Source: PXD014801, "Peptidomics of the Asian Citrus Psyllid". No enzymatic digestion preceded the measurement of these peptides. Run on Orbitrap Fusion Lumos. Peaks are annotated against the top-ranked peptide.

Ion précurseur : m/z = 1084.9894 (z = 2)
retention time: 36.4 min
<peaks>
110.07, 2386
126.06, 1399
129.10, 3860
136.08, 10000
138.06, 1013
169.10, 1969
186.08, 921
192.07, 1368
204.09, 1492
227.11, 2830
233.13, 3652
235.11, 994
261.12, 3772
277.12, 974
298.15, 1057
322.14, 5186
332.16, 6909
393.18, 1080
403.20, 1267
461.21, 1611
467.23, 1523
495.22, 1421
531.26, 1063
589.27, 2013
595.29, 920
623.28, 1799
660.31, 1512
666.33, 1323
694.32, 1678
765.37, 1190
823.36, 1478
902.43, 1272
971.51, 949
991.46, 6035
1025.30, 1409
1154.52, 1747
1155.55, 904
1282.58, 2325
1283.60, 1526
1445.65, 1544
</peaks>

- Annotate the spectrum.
  227.11 y2 +HA; 298.15 y3 +A; 461.21 y4 +Y; 589.27 y6 +GA; 660.31 y7 +A; 823.36 y8 +Y; 991.46 y10 +PA; 1154.52 y11 +Y; 1282.58 y13 +GA; 1445.65 y14 +Y; 322.14 b3 +SAY; 393.18 b4 +A; 169.10 internal AP; 233.13 internal PY-CO; 235.11 internal AY; 261.12 internal PY; 332.16 internal YAP; 403.20 internal AYAP; 495.22 internal YAPY; 623.28 internal PYAYGA; 110.07 immonium H; 136.08 immonium Y

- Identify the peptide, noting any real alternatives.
  SAYAPYAYGAYPAYAGAYAHA (confidence 99%)